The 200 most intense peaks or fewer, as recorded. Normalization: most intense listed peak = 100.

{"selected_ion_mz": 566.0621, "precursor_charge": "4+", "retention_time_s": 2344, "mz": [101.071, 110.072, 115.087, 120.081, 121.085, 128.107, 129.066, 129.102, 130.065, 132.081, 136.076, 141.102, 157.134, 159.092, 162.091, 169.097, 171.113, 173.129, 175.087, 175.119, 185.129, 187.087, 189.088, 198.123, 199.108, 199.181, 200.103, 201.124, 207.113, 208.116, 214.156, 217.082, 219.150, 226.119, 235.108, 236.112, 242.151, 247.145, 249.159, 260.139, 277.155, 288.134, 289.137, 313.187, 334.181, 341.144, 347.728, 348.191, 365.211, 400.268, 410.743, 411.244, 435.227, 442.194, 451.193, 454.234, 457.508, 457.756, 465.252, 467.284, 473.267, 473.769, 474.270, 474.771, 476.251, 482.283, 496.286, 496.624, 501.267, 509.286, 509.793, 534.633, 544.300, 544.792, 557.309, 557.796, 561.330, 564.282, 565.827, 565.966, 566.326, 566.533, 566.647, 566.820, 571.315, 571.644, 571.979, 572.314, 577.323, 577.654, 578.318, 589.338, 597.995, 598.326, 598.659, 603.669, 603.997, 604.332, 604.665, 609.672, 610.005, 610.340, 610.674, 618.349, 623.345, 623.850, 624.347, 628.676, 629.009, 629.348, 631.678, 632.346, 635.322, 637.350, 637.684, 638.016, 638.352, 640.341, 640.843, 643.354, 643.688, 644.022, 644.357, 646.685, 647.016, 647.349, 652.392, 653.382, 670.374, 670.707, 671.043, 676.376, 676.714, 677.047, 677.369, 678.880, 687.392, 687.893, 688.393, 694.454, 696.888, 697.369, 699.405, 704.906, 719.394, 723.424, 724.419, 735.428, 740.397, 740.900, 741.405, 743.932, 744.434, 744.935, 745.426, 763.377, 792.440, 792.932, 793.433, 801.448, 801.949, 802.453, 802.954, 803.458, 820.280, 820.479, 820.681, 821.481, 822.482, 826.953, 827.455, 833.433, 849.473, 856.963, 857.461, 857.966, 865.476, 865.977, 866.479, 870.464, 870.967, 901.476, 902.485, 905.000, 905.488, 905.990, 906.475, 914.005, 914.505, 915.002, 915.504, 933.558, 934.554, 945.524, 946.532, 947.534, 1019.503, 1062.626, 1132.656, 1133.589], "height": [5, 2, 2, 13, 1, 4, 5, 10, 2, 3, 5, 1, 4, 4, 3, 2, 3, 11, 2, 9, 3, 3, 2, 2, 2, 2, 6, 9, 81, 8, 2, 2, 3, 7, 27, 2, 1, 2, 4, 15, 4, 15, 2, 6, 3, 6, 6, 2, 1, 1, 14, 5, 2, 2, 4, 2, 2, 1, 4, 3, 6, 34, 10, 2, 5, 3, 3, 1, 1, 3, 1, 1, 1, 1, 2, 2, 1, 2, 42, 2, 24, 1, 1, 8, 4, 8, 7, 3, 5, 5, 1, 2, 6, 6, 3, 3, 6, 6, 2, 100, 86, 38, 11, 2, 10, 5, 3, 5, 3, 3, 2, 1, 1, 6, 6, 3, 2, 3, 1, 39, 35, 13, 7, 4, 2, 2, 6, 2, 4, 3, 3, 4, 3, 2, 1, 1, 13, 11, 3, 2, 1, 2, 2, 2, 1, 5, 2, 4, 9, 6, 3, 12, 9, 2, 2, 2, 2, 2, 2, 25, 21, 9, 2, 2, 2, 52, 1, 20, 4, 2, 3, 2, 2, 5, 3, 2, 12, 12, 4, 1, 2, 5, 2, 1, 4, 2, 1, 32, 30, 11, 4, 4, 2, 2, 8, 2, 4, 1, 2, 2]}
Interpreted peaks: y1 +R at 175.119, y5 at 694.454, y5²⁺ at 347.728, y7 +HD at 946.532, y7²⁺ at 473.769, y8²⁺ +A at 509.286, y10²⁺ +DL at 623.345, y11²⁺ +K at 687.392, y12²⁺ +I at 743.932, y13²⁺ +D at 801.448, y13³⁺ at 534.633, y14²⁺ +Q at 865.476, y14³⁺ at 577.323, y15²⁺ +P at 914.005, y15³⁺ at 609.672, y16³⁺ +T at 643.354, y17³⁺ +V at 676.376, y18⁴⁺ +F at 544.300, b2 +SF at 235.108, b3 +V at 334.181, b4 +T at 435.227, y6-NH3 at 792.440, y7-NH3²⁺ at 465.252, y11-NH3²⁺ at 678.880, y12-NH3²⁺ at 735.428, y13-NH3²⁺ at 792.932, y14-NH3²⁺ at 856.963, y15-H2O²⁺ at 905.000, y15-NH3²⁺ at 905.488, a2 at 207.113, internal LA-CO at 157.134, internal TP-CO at 171.113, internal VT-CO at 173.129, internal LA at 185.129, internal PQ-CO at 198.123, internal TP at 199.108, internal VT at 201.124, internal FV-CO at 219.150, internal PQ at 226.119, internal FV at 247.145, internal PQD at 341.144, internal FVT at 348.191, internal TPQD at 442.194, internal PQDI at 454.234, immonium Q at 101.071, immonium H at 110.072, immonium F at 120.081, immonium F M+1 at 121.085, a2 M+1 at 208.116, b2 M+1 at 236.112, y7²⁺ M+1 at 474.270, y7²⁺ M+2 at 474.771, y14³⁺ M+1 at 577.654, y15³⁺ M+1 at 610.005, y15³⁺ M+2 at 610.340, y15³⁺ M+3 at 610.674, y10²⁺ M+1 at 623.850, y10²⁺ M+2 at 624.347, y16³⁺ M+1 at 643.688, y16³⁺ M+2 at 644.022, y16³⁺ M+3 at 644.357, y17³⁺ M+1 at 676.714, y17³⁺ M+2 at 677.047, y11²⁺ M+1 at 687.893, y11²⁺ M+2 at 688.393, y12²⁺ M+1 at 744.434, y12²⁺ M+2 at 744.935, y13-NH3²⁺ M+1 at 793.433, y13²⁺ M+1 at 801.949, y13²⁺ M+2 at 802.453, y13²⁺ M+3 at 802.954, y14-NH3²⁺ M+1 at 857.461, y14-NH3²⁺ M+2 at 857.966, y14²⁺ M+1 at 865.977, y14²⁺ M+2 at 866.479, y15-NH3²⁺ M+1 at 905.990, y15²⁺ M+1 at 914.505, y15²⁺ M+2 at 915.002, y15²⁺ M+3 at 915.504, y7 M+1 at 947.534
Best hit: SFVTPQDIKDLAHDILRHR
Probability: 99%
Mass error: +5.1 ppm; Share of listed intensity explained: 63%; Cleavages seen: 13 of 18; From protein: ATPase associated with various cellular activities AAA_3 (Amuc_1781, B2UMP3)

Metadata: Organism of origin: Akkermansia muciniphila ATCC BAA-835. The sample: strain: MucT (ATCC BAA-835); material: cells; medium: basal medium; treatment: vehicle control; time: 21 h. Digestion enzyme: trypsin. Setup: Orbitrap Exploris 480, HCD.